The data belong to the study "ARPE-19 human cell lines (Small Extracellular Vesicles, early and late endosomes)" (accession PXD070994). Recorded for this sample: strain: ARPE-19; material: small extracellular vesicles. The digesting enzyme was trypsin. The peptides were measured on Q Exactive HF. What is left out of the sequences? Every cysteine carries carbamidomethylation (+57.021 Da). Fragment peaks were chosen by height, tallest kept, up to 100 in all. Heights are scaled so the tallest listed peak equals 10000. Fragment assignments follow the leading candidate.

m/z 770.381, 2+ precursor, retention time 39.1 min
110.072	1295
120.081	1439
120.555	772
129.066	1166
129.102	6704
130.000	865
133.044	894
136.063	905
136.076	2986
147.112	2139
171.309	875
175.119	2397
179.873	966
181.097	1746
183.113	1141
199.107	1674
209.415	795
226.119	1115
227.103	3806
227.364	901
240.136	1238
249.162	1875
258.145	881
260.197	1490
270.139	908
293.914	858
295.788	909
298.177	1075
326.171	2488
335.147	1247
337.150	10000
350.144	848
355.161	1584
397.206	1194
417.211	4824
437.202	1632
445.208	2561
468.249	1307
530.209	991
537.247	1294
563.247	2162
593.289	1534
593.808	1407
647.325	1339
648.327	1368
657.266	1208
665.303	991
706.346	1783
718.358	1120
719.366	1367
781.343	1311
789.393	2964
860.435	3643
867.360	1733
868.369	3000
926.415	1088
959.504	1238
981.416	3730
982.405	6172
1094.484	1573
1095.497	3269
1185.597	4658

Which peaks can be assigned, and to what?
a2: 199.107
b2: 227.103
y2: 260.197
PEV internal: 326.171
b3-H2O: 337.150
b3: 355.161
PEVA internal: 397.206
b5-H2O: 563.247
y5: 647.325
y12-H2O++: 648.327
y6: 718.358
y7: 789.393
y8: 860.435
y9: 959.504
y11: 1185.597

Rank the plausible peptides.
{"EPQPEVAAAEEEKL": "almost certain"}

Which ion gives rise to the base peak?
mz=337.150; ion=b3-H2O; description=the first 3 residues (EPQ), charge 1+ after loss of water

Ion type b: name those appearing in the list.
b2 and b3.

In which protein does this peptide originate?
Monocarboxylate transporter 4 (SLC16A3, O15427), residues 416 to 429.

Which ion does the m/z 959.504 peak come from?
The peak at m/z 959.504 is the ion y9, which here means the last 9 residues (VAAAEEEKL), charge 1+.